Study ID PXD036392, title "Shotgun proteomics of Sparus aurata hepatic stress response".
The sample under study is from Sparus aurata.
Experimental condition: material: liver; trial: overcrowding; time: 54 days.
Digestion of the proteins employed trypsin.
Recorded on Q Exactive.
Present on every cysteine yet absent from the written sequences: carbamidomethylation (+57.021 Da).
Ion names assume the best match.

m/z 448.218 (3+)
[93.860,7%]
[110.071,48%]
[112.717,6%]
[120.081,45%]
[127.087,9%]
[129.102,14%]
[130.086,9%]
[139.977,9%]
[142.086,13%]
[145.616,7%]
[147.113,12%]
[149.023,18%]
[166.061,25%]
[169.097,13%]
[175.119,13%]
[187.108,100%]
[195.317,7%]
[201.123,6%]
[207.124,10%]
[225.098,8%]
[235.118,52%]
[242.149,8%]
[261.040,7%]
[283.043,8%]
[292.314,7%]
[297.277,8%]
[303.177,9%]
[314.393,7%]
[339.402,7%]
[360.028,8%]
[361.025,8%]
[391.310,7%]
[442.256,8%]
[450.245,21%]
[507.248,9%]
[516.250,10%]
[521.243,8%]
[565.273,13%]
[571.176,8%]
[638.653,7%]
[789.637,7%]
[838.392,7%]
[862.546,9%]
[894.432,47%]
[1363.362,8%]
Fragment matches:
175.119	y1+
303.177	y2+
450.245	y3+
565.273	y4+
894.432	y7+
516.250	y8++
507.248	y8-H2O++
187.108	a2+
201.123	int. SL
207.124	int. PH-CO
225.098	int. HS
235.118	int. PH
110.071	imm H
120.081	imm F
Top candidate: DVPHSLEDFQR
Reliability: high, 99%
Other contenders: n/a
Mods: none; Calculated monoisotopic mass: 1341.6313 Da; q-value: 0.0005; Protein match: 3-hydroxyacyl-CoA dehydrogenase type-2 (HSD17B10, A0A671VGZ6); Residues: 105-115; Observed mass: 1341.632 Da; Order not shown by the fragments: D1-P3, S5-E7